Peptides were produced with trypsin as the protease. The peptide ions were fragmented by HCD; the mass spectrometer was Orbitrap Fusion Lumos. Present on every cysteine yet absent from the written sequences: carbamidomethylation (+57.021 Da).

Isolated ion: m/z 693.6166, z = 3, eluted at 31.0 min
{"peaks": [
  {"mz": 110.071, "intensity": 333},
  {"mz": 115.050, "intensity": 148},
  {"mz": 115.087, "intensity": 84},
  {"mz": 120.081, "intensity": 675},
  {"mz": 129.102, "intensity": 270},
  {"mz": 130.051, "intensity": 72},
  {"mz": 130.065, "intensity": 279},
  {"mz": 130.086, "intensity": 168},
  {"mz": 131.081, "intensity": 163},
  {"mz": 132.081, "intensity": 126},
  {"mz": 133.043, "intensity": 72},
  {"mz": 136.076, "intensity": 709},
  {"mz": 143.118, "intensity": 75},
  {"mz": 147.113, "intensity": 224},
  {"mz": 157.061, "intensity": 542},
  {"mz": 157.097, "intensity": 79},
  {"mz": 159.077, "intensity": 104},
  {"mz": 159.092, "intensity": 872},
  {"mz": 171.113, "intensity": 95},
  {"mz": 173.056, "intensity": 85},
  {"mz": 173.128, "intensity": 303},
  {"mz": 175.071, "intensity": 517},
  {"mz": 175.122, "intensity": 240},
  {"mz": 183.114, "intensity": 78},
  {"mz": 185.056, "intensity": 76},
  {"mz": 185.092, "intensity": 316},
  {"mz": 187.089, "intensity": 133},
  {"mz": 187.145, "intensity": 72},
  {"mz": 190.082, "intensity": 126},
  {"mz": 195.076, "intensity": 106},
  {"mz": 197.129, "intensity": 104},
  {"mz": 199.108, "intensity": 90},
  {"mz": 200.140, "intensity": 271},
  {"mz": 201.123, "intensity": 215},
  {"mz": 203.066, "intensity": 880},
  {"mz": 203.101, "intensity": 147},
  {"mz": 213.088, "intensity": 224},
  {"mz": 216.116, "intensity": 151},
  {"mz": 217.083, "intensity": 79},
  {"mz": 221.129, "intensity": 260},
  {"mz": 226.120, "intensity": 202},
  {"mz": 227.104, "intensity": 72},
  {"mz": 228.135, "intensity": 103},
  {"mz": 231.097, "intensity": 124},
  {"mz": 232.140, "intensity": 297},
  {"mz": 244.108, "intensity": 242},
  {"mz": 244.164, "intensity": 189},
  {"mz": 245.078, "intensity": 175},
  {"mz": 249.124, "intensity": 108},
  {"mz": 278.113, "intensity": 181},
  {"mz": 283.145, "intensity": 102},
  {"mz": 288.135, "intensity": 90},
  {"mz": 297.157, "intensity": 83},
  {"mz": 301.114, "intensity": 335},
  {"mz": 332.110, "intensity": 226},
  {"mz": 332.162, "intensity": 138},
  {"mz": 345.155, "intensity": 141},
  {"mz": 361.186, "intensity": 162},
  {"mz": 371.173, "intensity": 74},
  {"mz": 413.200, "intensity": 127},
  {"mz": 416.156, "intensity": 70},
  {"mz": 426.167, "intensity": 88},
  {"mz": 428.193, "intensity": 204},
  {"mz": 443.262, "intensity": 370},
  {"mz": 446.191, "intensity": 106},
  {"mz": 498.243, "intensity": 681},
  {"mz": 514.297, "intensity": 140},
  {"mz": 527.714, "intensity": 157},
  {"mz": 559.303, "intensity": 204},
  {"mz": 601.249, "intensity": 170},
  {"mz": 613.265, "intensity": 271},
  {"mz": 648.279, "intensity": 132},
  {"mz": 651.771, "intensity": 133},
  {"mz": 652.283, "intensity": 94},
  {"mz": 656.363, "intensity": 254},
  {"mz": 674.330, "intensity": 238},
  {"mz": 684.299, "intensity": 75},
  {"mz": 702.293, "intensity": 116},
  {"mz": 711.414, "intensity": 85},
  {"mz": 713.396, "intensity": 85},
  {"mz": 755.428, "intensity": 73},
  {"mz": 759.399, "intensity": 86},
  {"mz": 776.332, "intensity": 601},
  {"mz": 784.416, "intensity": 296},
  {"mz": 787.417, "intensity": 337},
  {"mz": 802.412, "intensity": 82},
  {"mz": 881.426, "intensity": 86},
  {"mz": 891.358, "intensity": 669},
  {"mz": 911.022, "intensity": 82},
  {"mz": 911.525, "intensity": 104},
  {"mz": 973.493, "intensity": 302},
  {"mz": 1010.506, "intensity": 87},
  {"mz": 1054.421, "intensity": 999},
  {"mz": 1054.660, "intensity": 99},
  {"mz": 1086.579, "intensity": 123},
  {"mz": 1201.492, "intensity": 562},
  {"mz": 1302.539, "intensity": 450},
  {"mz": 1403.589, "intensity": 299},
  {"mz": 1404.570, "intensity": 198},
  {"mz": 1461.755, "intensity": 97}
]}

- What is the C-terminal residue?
  Arginine (R)

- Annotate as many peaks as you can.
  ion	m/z
Imm-H	110.071
Imm-F	120.081
internal TG-CO	131.081
Imm-Y	136.076
internal TG	159.077
Imm-W	159.092
a2	175.071
y1	175.122
b2-H2O	185.056
internal TT-H2O	185.092
b2	203.066
internal TT	203.101
internal ET-H2O	213.088
internal DE-CO	217.083
internal TF-CO	221.129
internal ET	231.097
y2	232.140
internal GW	244.108
internal DE	245.078
internal TF	249.124
internal WT	288.135
b3	332.110
internal TGW	345.155
y3	361.186
internal YDH	416.156
internal FYD	426.167
y4	498.243
y8²⁺	527.714
y9²⁺	601.249
y5	613.265
y10²⁺	651.771
y11²⁺	702.293
y6	776.332
y7	891.358
y8	1054.421
y9	1201.492
y10	1302.539
y11	1403.589

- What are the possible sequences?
  1. SDETGWTTFYDYDHEGR, 0.99